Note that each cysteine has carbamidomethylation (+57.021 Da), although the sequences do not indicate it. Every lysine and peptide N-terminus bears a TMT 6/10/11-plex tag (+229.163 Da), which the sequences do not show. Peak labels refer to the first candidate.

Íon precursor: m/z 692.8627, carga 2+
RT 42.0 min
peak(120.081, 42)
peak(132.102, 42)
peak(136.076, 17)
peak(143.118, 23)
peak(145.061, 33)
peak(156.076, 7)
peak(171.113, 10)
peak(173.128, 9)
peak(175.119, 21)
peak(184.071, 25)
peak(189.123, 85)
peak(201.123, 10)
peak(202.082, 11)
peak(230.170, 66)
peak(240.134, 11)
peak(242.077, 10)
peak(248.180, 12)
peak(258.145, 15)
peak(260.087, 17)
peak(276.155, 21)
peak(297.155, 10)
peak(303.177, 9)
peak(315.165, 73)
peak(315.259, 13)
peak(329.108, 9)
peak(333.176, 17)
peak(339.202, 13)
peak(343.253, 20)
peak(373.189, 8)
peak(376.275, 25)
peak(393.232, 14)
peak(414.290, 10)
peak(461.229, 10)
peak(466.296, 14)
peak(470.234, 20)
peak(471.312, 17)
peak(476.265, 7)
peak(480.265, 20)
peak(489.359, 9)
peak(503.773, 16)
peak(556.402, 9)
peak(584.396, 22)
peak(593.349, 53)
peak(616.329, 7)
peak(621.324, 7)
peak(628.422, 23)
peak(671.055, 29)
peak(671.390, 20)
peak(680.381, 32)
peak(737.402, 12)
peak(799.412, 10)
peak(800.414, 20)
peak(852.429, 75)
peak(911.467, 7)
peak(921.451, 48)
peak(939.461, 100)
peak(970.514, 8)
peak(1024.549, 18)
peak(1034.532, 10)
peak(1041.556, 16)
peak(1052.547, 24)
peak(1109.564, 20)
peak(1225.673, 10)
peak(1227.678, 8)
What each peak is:
* 132.102 = y1
* 136.076 = imm. Y
* 145.061 = SG internal
* 171.113 = y2-H2O
* 173.128 = SI-CO internal
* 184.071 = GSG-H2O internal
* 189.123 = y2
* 201.123 = SI internal
* 202.082 = GSG internal
* 230.170 = whole tag
* 242.077 = SGD-H2O internal
* 258.145 = y3-H2O
* 260.087 = SGD internal
* 276.155 = y3
* 315.165 = y4-H2O
* 333.176 = y4
* 393.232 = b1
* 480.265 = b2
* 593.349 = b3
* 680.381 = b4
* 737.402 = b5
* 852.429 = b6
* 911.467 = a7
* 921.451 = b7-H2O
* 939.461 = b7
* 1024.549 = a8
* 1034.532 = b8-H2O
* 1052.547 = b8
* 1109.564 = b9
Best hit: YSISGDSLGSGL, probability 99%
Molecular formula: C57[13C]4H98N13[15N]O22
Calculated monoisotopic mass: 1383.7085 Da
Error: +1.7 ppm
Backbone bonds with an ion: 11 of 11
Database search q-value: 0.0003
Observed mass: 1383.711 Da
Order taken from the database: none
Probable co-eluting peptide: IAGIPPEVMAR/2 at m/z 691.91, with y1 175.119, b2 414.290, b3 471.312, y4 476.265, b4 584.396, y7 799.412

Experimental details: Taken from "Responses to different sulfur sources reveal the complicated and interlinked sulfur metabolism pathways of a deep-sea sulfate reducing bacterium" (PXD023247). organism=Oceanidesulfovibrio marinus. Experimental condition: run type: fraction series; strain: CS1; material: cells. Protein cleavage by trypsin. These are HCD spectra acquired on Q Exactive Plus.